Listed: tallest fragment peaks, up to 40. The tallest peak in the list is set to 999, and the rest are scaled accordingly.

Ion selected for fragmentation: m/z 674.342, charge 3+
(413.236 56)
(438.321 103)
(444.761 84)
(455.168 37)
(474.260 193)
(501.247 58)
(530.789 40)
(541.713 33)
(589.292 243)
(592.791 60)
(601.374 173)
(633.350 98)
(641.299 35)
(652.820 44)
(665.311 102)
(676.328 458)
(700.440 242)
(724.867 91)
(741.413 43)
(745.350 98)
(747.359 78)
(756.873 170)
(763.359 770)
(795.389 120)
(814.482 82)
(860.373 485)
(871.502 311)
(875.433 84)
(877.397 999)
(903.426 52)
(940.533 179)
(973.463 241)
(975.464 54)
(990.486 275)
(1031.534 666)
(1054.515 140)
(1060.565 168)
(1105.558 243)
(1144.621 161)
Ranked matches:
#1 KPVLYVGGGC[+57.0215]LNSSDELGR - 0.99
Modified residues: carbamidomethylation on C10 | Formula: C86H141N25O29S | Calculated monoisotopic mass: 2020.0048 Da | Matched intensity: 71% | Observed mass: 2020.004 Da | Order not fixed by the main ion series: K1-Y5, E16-R19
Assigned peaks:
(413.236 56) [none]
(438.321 103) [none]
(444.761 84) [none]
(455.168 37) [none]
(474.260 193) [y4]
(501.247 58) [none]
(530.789 40) [none]
(541.713 33) [none]
(589.292 243) [y5]
(592.791 60) [none]
(601.374 173) [b5]
(633.350 98) [none]
(641.299 35) [none]
(652.820 44) [none]
(665.311 102) [none]
(676.328 458) [y6]
(700.440 242) [b6]
(724.867 91) [none]
(741.413 43) [none]
(745.350 98) [y7-H2O]
(747.359 78) [none]
(756.873 170) [none]
(763.359 770) [y7]
(795.389 120) [none]
(814.482 82) [b8]
(860.373 485) [y8-NH3]
(871.502 311) [b9]
(875.433 84) [none]
(877.397 999) [y8]
(903.426 52) [none]
(940.533 179) [none]
(973.463 241) [y9-NH3]
(975.464 54) [none]
(990.486 275) [y9]
(1031.534 666) [b10]
(1054.515 140) [none]
(1060.565 168) [none]
(1105.558 243) [none]
(1144.621 161) [b11]

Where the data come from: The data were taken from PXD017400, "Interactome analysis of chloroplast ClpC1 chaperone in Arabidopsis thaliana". Sample source (organism): Arabidopsis thaliana. Experimental condition: material: rosette leaf, StrepTactin affinity eluate. Proteolytic enzyme: trypsin. MS instrument: Q Exactive.